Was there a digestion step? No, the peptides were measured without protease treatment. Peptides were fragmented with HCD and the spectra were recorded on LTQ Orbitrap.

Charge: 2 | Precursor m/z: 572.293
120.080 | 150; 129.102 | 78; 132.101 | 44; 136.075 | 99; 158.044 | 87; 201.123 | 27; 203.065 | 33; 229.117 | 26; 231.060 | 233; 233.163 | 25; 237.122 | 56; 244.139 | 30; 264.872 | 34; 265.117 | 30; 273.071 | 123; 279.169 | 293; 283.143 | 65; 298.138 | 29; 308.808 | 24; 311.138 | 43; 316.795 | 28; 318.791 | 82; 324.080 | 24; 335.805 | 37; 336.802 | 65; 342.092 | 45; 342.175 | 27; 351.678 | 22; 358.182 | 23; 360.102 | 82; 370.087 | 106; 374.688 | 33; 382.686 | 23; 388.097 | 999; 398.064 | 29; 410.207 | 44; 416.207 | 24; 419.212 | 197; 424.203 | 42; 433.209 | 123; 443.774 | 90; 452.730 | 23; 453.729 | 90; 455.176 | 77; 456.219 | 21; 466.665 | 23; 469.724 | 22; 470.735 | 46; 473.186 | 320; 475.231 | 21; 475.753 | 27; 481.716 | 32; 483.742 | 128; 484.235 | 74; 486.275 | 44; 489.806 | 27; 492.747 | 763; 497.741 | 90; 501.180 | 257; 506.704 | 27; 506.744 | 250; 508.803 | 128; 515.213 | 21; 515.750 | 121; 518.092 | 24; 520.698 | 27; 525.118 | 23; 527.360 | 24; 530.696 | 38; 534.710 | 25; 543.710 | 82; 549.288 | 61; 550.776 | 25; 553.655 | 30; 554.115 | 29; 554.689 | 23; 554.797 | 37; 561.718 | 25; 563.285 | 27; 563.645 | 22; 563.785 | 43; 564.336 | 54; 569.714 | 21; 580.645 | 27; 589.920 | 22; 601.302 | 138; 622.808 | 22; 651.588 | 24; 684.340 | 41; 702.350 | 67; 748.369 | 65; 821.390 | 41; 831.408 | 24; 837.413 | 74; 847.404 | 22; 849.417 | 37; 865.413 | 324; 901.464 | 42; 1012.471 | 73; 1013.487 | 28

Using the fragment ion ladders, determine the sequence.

With a charge of 2+, the precursor at m/z 572.293 amounts to 1142.571 Da as a neutral molecule.

b ions, from the N-terminus, starting at a proton (1.007):
b2 244.139: +243.132 = a gap that fits D + K, or R + S (order open)
b3 358.182: +114.043 = N
b4 486.275: +128.093 = K
b5 601.302: +115.027 = D
b6 702.350: +101.048 = T
b7 865.413: +163.063 = Y
b8 1012.471: +147.058 = F
(MH+ - H2O) less the final b ion: 113.10 = L/I

That gives [243.132 Da]NKDTYFL; these steps do not settle the rest. I and L are not distinguished.

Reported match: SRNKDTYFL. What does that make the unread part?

Gap 243.132 -> SR (243.133)
The whole peptide comes to 1142.572 Da, against 1142.571 measured.

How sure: 99%
Labelled peaks: F immonium at 120.08 | y1 at 132.10 | Y immonium at 136.08 | b2 at 244.14 | y2 at 279.17 | b6^2 at 351.68 | b3 at 358.18 | b7-H2O^2 at 424.20 | b7^2 at 433.21 | b4 at 486.28 | b8-H2O^2 at 497.74 | b8^2 at 506.74 | precursor-H2O^2 at 563.29 | b5 at 601.30 | b6-H2O at 684.34 | b6 at 702.35 | a7 at 837.41 | b7-H2O at 847.40 | b7 at 865.41 | b8 at 1012.47